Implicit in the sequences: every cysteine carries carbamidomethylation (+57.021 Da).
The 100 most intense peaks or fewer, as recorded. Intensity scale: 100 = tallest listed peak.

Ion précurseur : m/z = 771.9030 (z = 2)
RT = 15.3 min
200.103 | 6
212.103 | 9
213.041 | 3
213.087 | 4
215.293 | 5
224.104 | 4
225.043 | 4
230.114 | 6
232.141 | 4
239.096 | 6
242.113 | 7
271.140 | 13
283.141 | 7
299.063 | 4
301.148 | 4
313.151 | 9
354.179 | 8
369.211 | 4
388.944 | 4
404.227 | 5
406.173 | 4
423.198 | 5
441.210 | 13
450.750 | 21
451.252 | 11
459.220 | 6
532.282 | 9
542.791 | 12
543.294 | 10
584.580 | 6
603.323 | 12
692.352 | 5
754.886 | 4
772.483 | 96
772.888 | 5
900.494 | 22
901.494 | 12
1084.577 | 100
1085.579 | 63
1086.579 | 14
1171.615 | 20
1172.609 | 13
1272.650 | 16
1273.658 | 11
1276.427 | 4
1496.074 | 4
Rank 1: AAQTSPSPK[+72.0211]AGAATGR 90%
PTMs: lactylation on K9 | Share of listed intensity explained: 69% | Protein match: ATP synthase F(1) complex subunit beta, mitochondrial (ATP5F1B, P06576) | Position in protein: 47-62 | Measured neutral mass: 1541.791 Da | Specificity: one end was not made by the enzyme
Peak annotations:
200.103,internal-AQ
212.103,internal-QT-H2O
230.114,internal-QT
232.141,y2
271.140,b3
354.179,b4-H2O
369.211,internal-PK[+72.0211]A
404.227,y4
441.210,b5-H2O
450.750,y9(2+)
451.252,y9(2+) 13C
459.220,b5
532.282,y6
542.791,y11(2+)
543.294,y11(2+) 13C
603.323,y7
692.352,y14-NH3(2+)
900.494,y9
901.494,y9 13C
1084.577,y11
1085.579,y11 13C
1086.579,y11 13C2
1171.615,y12
1172.609,y12 13C
1272.650,y13
1273.658,y13 13C

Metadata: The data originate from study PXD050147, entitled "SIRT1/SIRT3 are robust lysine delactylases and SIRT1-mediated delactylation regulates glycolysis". This sample is of Homo sapiens origin. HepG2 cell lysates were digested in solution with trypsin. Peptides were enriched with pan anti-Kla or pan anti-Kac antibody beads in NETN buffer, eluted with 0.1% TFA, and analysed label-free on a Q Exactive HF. Experimental condition: strain: HepG2; material: cells; health: hepatoblastoma; genotype: SIRT1 knockout; extract: lysine lactylation peptide enrichment (pan anti-Kla). The peptides come from proteins digested with trypsin. Instrument = Q Exactive HF; fragmentation = HCD.